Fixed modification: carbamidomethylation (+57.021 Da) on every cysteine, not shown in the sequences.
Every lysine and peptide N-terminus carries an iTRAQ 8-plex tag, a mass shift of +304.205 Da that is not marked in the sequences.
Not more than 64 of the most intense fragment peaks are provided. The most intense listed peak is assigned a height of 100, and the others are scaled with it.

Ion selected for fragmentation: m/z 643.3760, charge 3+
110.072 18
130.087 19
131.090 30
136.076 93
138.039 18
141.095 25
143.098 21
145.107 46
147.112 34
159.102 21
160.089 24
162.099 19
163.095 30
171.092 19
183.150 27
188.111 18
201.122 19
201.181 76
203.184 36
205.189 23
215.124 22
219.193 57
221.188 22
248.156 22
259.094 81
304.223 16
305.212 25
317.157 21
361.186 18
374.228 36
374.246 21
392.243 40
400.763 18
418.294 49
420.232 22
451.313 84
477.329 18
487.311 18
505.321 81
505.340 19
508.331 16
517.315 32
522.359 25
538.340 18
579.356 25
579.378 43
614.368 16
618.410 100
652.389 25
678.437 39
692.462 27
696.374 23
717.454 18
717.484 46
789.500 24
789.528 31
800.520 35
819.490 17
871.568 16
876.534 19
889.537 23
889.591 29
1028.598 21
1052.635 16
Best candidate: SIIVTAYSPLGAK
Match confidence: 0.99
Mods: only the fixed ones
Mass error: -28.1 ppm
Explained intensity: 37%
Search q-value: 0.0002
From protein: NADP-dependent oxidoreductase domain-containing protein (Ahy_B07g088907, A0A444YFV7)
Organism: Arachis hypogaea
Measured neutral mass: 1927.106 Da
Order taken from the database: T5-A6
Fragment ions:
y1 451.313
y2 522.359
y3 579.378
y4 692.462
y5 789.500
y6 876.534
b1 392.243
b2 505.321
b3 618.410
b4 717.484
b6 889.591
b7 1052.635
b2-H2O 487.311
b5-H2O 800.520
b6-H2O 871.568
a2 477.329
immonium Y 136.076
tag ion 305.212

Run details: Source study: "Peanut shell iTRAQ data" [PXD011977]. The sample is from Arachis hypogaea. Conditions of this sample: run type: fraction series; material: shell; extract: high-pH reversed-phase peptide fraction; itraq channels: mixed treatment conditions. The sample was digested using trypsin. The instrument was TripleTOF 5600.